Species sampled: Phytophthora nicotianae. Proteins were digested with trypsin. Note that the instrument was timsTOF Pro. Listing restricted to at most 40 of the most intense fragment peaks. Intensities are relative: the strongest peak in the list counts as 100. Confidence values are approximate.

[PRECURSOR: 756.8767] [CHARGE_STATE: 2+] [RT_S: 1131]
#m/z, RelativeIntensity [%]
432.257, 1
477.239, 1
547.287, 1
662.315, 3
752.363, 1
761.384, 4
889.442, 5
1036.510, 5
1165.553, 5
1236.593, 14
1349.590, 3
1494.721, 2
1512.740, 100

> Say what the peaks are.
432.257 is y3; 477.239 is b4; 547.287 is y4; 662.315 is y5; 752.363 is b6; 761.384 is y6; 889.442 is y7; 1036.510 is y8; 1165.553 is y9; 1236.593 is y10; 1512.740 is p

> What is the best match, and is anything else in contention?
YLAEFQVDDERK
Estimated probability: 0.99

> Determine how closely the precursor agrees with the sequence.
From the calculated m/z, 756.8701, an error of +8.7 ppm follows.

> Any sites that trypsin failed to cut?
Yes, 1; the enzyme did not cut after R11.

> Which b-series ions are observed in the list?
b4 and b6.